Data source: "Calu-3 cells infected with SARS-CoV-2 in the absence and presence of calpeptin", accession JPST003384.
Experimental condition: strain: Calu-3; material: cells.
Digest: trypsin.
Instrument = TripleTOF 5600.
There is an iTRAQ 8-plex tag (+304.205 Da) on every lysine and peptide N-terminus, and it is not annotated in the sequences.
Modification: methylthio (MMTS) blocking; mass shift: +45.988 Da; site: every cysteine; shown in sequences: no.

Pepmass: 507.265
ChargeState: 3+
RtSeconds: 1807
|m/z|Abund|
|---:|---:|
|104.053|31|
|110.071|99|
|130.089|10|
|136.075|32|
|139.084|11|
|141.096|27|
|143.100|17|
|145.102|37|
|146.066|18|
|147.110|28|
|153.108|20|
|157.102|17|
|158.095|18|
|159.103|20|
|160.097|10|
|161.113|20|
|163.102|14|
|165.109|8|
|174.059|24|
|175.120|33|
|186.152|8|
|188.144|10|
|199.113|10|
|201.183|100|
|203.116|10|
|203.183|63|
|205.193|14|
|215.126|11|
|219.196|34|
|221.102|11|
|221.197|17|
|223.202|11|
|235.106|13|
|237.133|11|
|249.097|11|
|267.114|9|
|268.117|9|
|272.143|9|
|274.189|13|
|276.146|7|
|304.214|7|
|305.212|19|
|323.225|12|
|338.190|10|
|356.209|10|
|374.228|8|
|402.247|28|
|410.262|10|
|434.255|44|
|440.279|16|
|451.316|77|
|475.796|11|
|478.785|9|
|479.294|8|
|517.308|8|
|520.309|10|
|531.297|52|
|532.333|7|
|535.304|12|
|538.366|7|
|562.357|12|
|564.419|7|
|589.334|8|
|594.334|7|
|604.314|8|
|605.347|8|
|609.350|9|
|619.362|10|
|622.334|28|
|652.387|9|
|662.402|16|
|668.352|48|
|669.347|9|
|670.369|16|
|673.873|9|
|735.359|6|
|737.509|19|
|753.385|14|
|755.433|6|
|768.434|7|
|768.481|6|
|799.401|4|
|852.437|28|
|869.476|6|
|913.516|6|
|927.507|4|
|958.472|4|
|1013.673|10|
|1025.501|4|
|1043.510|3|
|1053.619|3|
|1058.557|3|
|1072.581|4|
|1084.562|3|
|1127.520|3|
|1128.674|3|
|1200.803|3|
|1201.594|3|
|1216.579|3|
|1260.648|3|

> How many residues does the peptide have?
10 amino acid residues.

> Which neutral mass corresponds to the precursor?
Multiplying (m/z − 1.00728) by 3 gives a neutral mass of 1518.773 Da.

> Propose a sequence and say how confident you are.
- ETSMVHELNR | very high

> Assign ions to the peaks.
ion	m/z
imm H	110.071
y4	531.297
y5	668.352
b1	434.255
y1	175.120
imm M	104.053
b3	622.334
b5	852.437
y3	402.247
whole tag	305.212
y1-NH3	158.095
b4	753.385
b2	535.304
b3-H2O	604.314
a3	594.334
b4-H2O	735.359